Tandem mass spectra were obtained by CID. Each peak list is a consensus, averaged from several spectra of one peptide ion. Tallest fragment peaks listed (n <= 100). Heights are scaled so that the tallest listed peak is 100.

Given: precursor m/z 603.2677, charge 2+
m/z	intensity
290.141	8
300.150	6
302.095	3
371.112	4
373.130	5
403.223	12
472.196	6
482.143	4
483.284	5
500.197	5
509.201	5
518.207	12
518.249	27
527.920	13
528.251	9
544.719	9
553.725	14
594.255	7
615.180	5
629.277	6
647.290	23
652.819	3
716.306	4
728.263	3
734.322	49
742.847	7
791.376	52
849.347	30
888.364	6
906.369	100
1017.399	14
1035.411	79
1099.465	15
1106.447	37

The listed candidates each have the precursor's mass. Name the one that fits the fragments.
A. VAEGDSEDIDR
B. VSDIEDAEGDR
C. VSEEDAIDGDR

Answer: A, VAEGDSEDIDR.

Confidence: 99%
Peak annotations:
mz,ion
290.141,y2
300.150,b3
302.095,int EGD
373.130,int AEGD
403.223,y3
472.196,b5
509.201,y9-H2O 2+
518.207,y9 2+
518.249,y4
544.719,y10-H2O 2+
553.725,y10 2+
594.255,prec-H2O 2+
629.277,y5-H2O
647.290,y5
716.306,y6-H2O
734.322,y6
849.347,y7
888.364,y8-H2O
906.369,y8
1017.399,y9-H2O
1035.411,y9
1106.447,y10